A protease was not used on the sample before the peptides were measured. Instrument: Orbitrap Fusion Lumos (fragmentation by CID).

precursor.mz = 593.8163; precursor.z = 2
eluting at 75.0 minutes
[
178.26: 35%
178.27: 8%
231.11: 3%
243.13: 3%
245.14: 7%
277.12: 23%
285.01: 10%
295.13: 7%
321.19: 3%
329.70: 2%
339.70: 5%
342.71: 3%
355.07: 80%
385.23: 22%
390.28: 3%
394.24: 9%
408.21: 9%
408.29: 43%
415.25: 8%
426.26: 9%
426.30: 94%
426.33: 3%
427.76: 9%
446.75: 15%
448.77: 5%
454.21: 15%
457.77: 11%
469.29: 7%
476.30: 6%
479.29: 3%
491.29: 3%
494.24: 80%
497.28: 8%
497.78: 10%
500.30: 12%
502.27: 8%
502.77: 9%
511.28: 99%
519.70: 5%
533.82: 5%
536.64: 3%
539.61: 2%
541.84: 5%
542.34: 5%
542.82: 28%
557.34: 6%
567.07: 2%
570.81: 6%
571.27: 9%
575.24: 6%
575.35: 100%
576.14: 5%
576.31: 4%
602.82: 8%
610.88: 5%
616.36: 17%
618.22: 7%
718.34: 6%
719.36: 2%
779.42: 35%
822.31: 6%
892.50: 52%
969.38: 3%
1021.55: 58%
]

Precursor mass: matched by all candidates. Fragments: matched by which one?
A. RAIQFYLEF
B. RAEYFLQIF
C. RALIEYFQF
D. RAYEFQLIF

The answer is A, RAIQFYLEF. Matched b and y ion counts: 10 for A, 2 for B, 2 for C and 2 for D.

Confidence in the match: 0.99
Ions assigned:
277.12 y2-H2O
295.13 y2
408.21 y3
446.75 b7(2+)
469.29 b4
502.27 b8-H2O(2+)
502.77 b8-NH3(2+)
511.28 b8(2+)
616.36 b5
718.34 y5
779.42 b6
892.50 b7
1021.55 b8